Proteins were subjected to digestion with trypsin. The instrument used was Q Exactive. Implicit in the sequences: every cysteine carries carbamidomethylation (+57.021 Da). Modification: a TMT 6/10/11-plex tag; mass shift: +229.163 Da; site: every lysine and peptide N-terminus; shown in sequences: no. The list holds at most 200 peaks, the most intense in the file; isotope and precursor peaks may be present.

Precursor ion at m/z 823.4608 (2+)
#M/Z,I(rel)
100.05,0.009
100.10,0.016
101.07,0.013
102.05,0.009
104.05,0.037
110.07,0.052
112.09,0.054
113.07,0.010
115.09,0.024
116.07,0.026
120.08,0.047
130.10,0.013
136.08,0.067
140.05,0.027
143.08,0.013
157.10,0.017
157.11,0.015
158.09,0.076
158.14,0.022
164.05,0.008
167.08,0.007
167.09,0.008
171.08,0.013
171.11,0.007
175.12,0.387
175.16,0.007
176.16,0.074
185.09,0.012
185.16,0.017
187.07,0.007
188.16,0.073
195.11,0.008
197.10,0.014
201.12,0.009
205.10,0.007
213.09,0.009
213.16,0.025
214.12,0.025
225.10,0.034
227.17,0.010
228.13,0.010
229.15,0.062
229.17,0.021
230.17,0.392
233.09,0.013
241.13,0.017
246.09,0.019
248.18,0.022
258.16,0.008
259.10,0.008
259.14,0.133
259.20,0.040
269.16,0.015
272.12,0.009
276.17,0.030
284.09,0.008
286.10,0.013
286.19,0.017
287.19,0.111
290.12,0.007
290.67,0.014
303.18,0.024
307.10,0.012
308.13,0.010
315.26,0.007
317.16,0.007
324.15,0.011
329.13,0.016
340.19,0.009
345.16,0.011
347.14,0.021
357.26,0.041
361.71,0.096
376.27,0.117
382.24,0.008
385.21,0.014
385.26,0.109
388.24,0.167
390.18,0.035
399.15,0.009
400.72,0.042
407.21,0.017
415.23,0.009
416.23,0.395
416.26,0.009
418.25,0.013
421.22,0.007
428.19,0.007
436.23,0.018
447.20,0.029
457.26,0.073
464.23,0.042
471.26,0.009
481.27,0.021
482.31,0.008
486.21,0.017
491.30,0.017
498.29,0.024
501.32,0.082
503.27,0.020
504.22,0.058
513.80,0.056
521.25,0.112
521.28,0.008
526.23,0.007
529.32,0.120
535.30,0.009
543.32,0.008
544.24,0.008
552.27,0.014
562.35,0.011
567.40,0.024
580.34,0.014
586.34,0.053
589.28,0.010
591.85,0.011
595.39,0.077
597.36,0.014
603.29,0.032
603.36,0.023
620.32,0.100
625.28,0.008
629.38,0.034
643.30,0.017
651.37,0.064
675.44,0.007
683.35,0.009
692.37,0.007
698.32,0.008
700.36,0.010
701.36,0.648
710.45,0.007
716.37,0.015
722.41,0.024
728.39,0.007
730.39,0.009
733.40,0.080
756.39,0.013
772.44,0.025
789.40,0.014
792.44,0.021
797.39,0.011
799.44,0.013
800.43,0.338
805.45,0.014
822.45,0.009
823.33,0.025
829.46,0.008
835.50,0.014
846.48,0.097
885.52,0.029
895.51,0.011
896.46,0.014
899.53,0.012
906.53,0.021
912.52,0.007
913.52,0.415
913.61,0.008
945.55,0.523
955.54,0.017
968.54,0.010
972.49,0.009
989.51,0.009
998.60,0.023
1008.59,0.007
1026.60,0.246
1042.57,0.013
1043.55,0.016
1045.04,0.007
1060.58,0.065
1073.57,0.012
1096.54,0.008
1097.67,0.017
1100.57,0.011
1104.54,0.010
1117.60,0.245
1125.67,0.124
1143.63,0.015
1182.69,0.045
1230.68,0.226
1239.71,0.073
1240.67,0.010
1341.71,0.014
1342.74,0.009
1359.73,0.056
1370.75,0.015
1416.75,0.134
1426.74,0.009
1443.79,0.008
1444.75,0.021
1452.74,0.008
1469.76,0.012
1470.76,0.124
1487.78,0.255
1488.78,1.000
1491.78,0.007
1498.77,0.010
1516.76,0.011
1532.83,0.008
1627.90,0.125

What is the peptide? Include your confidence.
* GEIGDVLLVGGMTR (near certain)

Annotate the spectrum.
y1 +R at 175.12 | y2 +T at 276.17 | y3 +M at 407.21 | y4 +G at 464.23 | y5 +G at 521.25 | y6 +V at 620.32 | y7 +L at 733.40 | y8 +L at 846.48 | y9 +V at 945.55 | y10 +D at 1060.58 | y11 +G at 1117.60 | y12 +I at 1230.68 | y13 +E at 1359.73 | b1 +G at 287.19 | b2 +E at 416.23 | b3 +I at 529.32 | b4 +G at 586.34 | b5 +D at 701.36 | b6 +V at 800.43 | b7 +L at 913.52 | b8 +L at 1026.60 | b9 +V at 1125.67 | b10 +G at 1182.69 | b11 +G at 1239.71 | b12 +M at 1370.75 | y1-18 at 157.11 | y1-17 at 158.09 | y2-18 at 258.16 | y2-17 at 259.14 | y3-17 at 390.18 | y4-17 at 447.20 | y5-17 at 504.22 | y6-17 at 603.29 | y7-17 at 716.37 | y8-17 at 829.46 | y8-17^2 at 415.23 | y10-18 at 1042.57 | y10-17 at 1043.55 | y11-17 at 1100.57 | y13-18 at 1341.71 | b5-18 at 683.35 | b7-18 at 895.51 | b8-18 at 1008.59 | a1 at 259.20 | a2 at 388.24 | a3 at 501.32 | a6 at 772.44 | a7 at 885.52 | a8 at 998.60 | a9 at 1097.67 | int VG at 157.10 | int IG at 171.11 | int VL-28 at 185.16 | int MT-28 at 205.10 | int VL at 213.16 | int VGG at 214.12 | int LL at 227.17 | int MT at 233.09 | int GGM at 246.09 | int GDV at 272.12 | int GMT at 290.12 | int VGGM at 345.16 | int GGMT at 347.14 | int IGDV at 385.21 | Imm-E at 102.05 | Imm-M at 104.05 | Imm-R-17 at 112.09 | whole tag at 230.17

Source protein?
Stress-70 protein, mitochondrial (NEMVEDRAFT_v1g86017, A7RLN7), residues 337 to 350.

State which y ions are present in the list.
y1, y2, y3, y4, y5, y6, y7, y8, y9, y10, y11, y12 and y13.

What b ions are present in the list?
b1, b2, b3, b4, b5, b6, b7, b8, b9, b10, b11 and b12.